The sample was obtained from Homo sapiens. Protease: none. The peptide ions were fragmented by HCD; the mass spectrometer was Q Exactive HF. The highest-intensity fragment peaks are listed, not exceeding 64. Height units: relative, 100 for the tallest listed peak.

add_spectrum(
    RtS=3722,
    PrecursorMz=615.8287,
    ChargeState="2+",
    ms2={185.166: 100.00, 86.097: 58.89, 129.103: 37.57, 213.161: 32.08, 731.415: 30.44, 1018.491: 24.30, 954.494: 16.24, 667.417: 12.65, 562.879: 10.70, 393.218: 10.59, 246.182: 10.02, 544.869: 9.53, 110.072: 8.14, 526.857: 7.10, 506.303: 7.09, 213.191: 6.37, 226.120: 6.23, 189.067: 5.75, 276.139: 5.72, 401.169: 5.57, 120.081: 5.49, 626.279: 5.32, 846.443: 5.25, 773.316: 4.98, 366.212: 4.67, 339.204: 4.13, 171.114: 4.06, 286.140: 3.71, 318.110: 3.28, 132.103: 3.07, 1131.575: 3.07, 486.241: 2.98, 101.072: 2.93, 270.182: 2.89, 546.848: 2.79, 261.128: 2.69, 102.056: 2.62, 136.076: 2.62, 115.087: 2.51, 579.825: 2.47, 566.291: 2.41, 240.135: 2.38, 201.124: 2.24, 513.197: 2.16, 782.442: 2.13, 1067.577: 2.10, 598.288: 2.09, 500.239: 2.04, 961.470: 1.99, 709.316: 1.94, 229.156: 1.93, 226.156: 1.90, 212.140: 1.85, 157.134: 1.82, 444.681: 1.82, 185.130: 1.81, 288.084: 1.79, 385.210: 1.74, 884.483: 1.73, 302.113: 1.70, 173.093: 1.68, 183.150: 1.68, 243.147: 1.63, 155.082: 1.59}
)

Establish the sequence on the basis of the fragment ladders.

Precursor record: m/z 615.8287 | charge 2+ | neutral mass 1229.643 Da.

y ladder, read from the C-terminal end, beginning with water plus a proton (19.018):
y2 246.182: +227.164 = maybe K + V; order not shown
y3 393.218: +147.036 = M(+15.99)
y4 506.303: +113.085 = L/I
y6 731.415: +225.112 = maybe P + Q; order not shown
y7 846.443: +115.028 = D
y8 961.470: +115.027 = D
y9 1018.491: +57.021 = G
y10 1131.575: +113.084 = L/I
MH+ - last y ion: 99.08 = V

Take a proton (1.007) as the start and read the b series from the N-terminus:
b2 213.161: +212.154 = maybe L/I + V; order not shown
b3 270.182: +57.021 = G
b4 385.210: +115.028 = D
b5 500.239: +115.029 = D

Combined: VLGDD{225.112}LM[+15.9949]{227.164}. These steps give only the mass of each gap. Read L as L or I.

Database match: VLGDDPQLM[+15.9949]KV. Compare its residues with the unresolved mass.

225.112: PQ, 225.111 by calculation
227.164: KV, 227.163 by calculation
Total: 1229.633 Da calculated, 1229.643 Da from the precursor.

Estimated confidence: near certain, 99%
Interpreted peaks: 86.097 = L/I immonium, 101.072 = Q immonium, 171.114 = int(LG), 185.166 = a_2, 213.161 = b_2, 226.120 = int(PQ), 229.156 = y_2-NH3, 246.182 = y_2, 261.128 = int(LM[+15.9949]), 270.182 = b_3, 276.139 = int(M[+15.9949]K), 286.140 = int(LGD), 288.084 = int(GDD), 339.204 = int(PQL), 366.212 = y_6²⁺, 385.210 = b_4, 393.218 = y_3, 401.169 = int(LGDD), 486.241 = int(PQLM[+15.9949]), 500.239 = b_5, 506.303 = y_4, 566.291 = y_10²⁺, 667.417 = y_6-CH4SO, 731.415 = y_6, 782.442 = y_7-CH4SO, 846.443 = y_7, 954.494 = y_9-CH4SO, 961.470 = y_8, 1018.491 = y_9, 1067.577 = y_10-CH4SO, 1131.575 = y_10